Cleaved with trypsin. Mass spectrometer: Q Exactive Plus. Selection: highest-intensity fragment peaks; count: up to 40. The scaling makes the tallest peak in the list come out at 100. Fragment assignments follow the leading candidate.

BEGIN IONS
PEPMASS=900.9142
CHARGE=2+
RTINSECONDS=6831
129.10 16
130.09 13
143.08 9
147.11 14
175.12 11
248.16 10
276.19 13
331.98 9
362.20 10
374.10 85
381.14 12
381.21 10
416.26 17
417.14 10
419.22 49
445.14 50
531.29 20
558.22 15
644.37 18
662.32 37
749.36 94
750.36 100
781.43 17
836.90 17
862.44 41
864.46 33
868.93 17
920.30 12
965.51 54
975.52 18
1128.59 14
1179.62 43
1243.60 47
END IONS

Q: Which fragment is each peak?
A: b3 374.10, y8-CH4SO 965.51, b4 445.14, y10 1243.60, y10-CH4SO 1179.62, y7-CH4SO 864.46, y4 531.29, y5 644.37, y3 416.26, y6 781.43, b5 558.22, y9 1128.59, b4-CH4SO 381.14, y1 175.12, a4 417.14

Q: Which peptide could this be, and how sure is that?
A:
#1 [-17.0265]-QM[+15.9949]DAIDVTM[+15.9949]HLDQLR | high, 99%